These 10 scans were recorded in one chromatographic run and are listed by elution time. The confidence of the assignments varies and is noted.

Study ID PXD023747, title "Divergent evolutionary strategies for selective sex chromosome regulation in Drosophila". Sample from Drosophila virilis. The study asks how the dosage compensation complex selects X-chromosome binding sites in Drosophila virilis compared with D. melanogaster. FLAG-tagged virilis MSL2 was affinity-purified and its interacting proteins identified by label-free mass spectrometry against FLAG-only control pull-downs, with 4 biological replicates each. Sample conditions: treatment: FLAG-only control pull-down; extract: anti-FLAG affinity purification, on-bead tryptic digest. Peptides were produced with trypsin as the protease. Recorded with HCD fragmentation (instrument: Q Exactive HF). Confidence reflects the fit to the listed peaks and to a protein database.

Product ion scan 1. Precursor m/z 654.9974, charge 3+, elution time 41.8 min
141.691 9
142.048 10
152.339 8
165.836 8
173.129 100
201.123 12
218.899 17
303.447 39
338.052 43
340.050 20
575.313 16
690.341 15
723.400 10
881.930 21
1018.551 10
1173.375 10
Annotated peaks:
575.313 y(7)
690.341 y(8)
1018.551 y(11)
881.930 y(18)²⁺
201.123 b(2)
173.129 a(2)
Peptide matches:
1. SLDDSNANKSKLN[+0.9840]GSAAAAK (confidence 90%)
Precursor mass error: +2.5 ppm | Matched intensity: 50% | Protein match: Uncharacterized protein, isoform B (Dvir\GJ21083, B4LN51)

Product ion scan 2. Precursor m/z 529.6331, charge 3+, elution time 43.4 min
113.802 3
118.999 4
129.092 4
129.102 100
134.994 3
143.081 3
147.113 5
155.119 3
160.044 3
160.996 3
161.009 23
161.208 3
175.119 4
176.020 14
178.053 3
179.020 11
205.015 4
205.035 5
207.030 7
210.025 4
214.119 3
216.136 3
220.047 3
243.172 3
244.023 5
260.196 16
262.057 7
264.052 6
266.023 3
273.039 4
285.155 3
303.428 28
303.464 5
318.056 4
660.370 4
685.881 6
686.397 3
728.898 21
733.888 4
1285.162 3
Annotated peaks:
175.119 y(1)
660.370 y(6)
728.898 y(14)²⁺
216.136 b(2)
Peptide matches:
1. KSTAVRNPATEAALR picked at isotope +2 (confidence 75%)

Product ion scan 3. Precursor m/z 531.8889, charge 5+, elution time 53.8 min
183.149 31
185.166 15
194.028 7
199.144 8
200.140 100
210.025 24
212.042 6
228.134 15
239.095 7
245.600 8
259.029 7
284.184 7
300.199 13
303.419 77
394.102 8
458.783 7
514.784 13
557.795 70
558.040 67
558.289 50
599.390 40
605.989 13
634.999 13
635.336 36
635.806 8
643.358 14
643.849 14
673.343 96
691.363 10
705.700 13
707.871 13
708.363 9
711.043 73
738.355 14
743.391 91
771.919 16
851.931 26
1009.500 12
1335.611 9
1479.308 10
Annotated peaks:
514.784 y(9)²⁺
643.358 y(11)²⁺
707.871 y(12)²⁺
771.919 y(13)²⁺
851.931 y(14)²⁺
605.989 y(15)³⁺
634.999 y(16)³⁺
1009.500 y(17)²⁺
673.343 y(17)³⁺
711.043 y(18)³⁺
743.391 y(19)³⁺
228.134 b(2)
200.140 a(2)
199.144 int VV
635.336 y(16)³⁺ iso1
Peptide matches:
1. NIVVPLDSLC[+57.0215]KEKENTNRPTVAR picked at isotope +2 (confidence 99%)
Matched intensity: 50% | Protein match: Uncharacterized protein, isoform A (Dvir\GJ14769, B4MEJ1)

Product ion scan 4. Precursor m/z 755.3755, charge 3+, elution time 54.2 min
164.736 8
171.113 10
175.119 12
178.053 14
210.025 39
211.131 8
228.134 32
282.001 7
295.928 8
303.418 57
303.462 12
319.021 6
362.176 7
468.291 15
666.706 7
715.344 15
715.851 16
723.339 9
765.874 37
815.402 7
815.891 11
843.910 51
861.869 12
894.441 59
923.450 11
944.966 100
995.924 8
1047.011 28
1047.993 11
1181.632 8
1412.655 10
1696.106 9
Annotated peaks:
175.119 y(1)
715.344 y(13)²⁺
765.874 y(14)²⁺
815.402 y(15)²⁺
843.910 y(16)²⁺
894.441 y(17)²⁺
944.966 y(18)²⁺
1047.011 y(20)²⁺
171.113 b(2)
228.134 b(3)
1412.655 y(13)-NH3
715.851 y(13)²⁺ iso1
Peptide matches:
1. GIGFTTGVTPARPSSNTPMSER picked at isotope +1 (confidence 90%)
Matched intensity: 59% | Protein match: Ankyrin repeat domain-containing protein 11 (Dvir\GJ11499, B4LGG5)

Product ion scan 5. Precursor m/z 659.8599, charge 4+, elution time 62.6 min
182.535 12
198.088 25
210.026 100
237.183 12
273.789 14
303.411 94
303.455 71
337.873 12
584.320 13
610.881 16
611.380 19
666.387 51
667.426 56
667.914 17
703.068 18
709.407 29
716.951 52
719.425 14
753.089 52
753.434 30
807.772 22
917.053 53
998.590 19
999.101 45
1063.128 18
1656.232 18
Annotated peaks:
610.881 y(11)²⁺
667.426 y(12)²⁺
716.951 y(13)²⁺
917.053 y(17)²⁺
998.590 y(18)²⁺
1063.128 y(19)²⁺
198.088 b(3)-H2O
611.380 y(11)²⁺ iso1
Peptide matches:
1. GSAYMEYGNTKVLAIVAPPRELVR picked at isotope +2 (confidence 90%)
Matched intensity: 29% | Protein match: Exoribonuclease phosphorolytic domain-containing protein (Dvir\GJ13996, B4LBL6)

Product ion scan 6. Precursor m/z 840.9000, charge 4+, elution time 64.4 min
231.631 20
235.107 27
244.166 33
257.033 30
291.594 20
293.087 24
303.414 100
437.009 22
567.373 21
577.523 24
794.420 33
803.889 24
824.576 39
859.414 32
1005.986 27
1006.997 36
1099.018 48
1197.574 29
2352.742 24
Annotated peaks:
244.166 y(2)
803.889 y(14)²⁺
1005.986 y(17)²⁺
1099.018 y(18)²⁺
235.107 b(2)
859.414 y(15)-NH3²⁺
Peptide matches:
1. YAFNDENLPVWFEQDEAEHMTKPQPVPK picked at isotope +1 (confidence 55%)

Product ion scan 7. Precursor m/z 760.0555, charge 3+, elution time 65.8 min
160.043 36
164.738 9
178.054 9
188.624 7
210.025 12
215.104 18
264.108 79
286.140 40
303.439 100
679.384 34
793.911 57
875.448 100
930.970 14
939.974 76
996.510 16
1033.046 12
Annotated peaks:
679.384 y(13)²⁺
793.911 y(15)²⁺
875.448 y(16)²⁺
939.974 y(17)²⁺
996.510 y(18)²⁺
215.104 b(2)
286.140 b(3)
930.970 y(17)-H2O²⁺
Peptide matches:
1. VDALEYNDINAEVRGVLSSGR picked at isotope +1 (confidence 90%)
Matched intensity: 57% | Protein match: FACT complex subunit SSRP1 (Dvir\GJ21774, B4LM83)

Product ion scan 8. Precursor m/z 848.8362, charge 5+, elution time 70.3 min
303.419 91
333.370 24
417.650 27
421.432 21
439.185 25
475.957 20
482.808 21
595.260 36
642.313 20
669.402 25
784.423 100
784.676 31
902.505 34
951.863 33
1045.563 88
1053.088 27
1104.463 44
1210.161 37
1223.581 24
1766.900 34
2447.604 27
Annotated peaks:
669.402 y(6)
784.423 y(7)
1053.088 y(19)²⁺
595.260 b(6)
1104.463 b(11)
Peptide matches:
1. QAHGSNPPEDAPGQFSAQSLIDAIIKHEISRTGDIGNLPR picked at isotope +3 (confidence 60%)

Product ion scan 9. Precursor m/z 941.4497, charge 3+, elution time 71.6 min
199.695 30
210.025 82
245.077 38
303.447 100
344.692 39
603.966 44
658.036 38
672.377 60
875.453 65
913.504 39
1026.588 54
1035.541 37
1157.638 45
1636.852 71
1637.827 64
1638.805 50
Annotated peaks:
672.377 y(6)
913.504 y(8)
1026.588 y(9)
1157.638 y(10)
1636.852 y(14)
875.453 y(15)²⁺
Peptide matches:
1. QEDESYGYVLPNHMMLQIAESLPR picked at isotope +2 (confidence 65%)
2. QEDESYGYVLPN[+0.9840]HMMLQIAESLPR picked at isotope +1 (confidence 20%)
The 1 Da shift has two readings: isotope or deamidation.
Protein match: Exosome complex component 10 homolog (Dvir\GJ23053, B4M173)

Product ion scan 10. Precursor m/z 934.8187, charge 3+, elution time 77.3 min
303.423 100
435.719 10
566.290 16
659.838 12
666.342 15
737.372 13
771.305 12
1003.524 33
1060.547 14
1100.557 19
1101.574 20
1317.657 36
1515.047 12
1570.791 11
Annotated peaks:
666.342 y(6)
737.372 y(7)
1100.557 y(10)
1003.524 b(9)
1060.547 b(10)
566.290 b(11)²⁺
1317.657 b(13)
1570.791 b(16)-H2O
Peptide matches:
1. AGDLYRVDIGAADLASISYLAFEAATK picked at isotope +1 (confidence 90%)
Matched intensity: 48% | Protein match: Exosome complex component RRP40 (Dvir\GJ22758, B4LVK2)